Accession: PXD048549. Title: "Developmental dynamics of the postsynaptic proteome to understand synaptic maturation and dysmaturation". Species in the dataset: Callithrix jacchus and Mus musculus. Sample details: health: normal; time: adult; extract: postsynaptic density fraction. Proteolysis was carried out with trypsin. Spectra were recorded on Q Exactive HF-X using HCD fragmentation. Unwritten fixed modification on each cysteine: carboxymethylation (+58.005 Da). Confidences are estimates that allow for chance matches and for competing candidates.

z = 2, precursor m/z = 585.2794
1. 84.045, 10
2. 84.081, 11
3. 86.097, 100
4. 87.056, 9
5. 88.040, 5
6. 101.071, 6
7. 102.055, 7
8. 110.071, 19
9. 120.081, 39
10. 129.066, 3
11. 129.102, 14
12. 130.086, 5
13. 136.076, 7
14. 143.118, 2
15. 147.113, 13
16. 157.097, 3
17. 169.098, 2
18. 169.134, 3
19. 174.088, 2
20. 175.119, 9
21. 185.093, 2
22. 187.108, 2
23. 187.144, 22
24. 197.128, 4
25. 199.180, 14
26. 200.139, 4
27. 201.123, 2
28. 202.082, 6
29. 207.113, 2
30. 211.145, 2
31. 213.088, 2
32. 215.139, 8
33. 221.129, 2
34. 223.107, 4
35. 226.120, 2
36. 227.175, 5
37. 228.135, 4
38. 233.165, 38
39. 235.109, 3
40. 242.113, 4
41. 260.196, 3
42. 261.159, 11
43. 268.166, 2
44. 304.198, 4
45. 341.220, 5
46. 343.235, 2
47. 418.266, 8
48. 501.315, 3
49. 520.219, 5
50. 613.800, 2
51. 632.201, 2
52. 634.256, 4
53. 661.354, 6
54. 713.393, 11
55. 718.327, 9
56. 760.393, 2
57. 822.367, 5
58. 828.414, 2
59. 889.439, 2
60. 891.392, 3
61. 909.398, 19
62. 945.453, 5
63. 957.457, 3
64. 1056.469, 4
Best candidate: LFSCGADGTLK (low, 50%); alternatively IFSCGADGTLK (low, 50%)
Leucine and isoleucine cannot be told apart here.
Ions assigned, assuming the first: y(1) = 147.11 | y(2) = 260.20 | y(4) = 418.27 | y(7) = 661.35 | y(8) = 822.37 | y(9) = 909.40 | y(10) = 1056.47 | b(2) = 261.16 | y(1)-H2O = 129.10 | y(1)-NH3 = 130.09 | y(3)-H2O = 343.24 | y(9)-H2O = 891.39 | y(10)-NH3 2+ = 520.22 | a(2) = 233.17 | internal GA-CO = 101.07 | internal GA = 129.07 | internal TL-CO = 187.14 | internal TL-H2O = 197.13 | internal FS-CO = 207.11 | internal TL = 215.14 | internal FS = 235.11 | immonium K-NH3 = 84.08 | immonium L/I = 86.10 | immonium D = 88.04 | immonium F = 120.08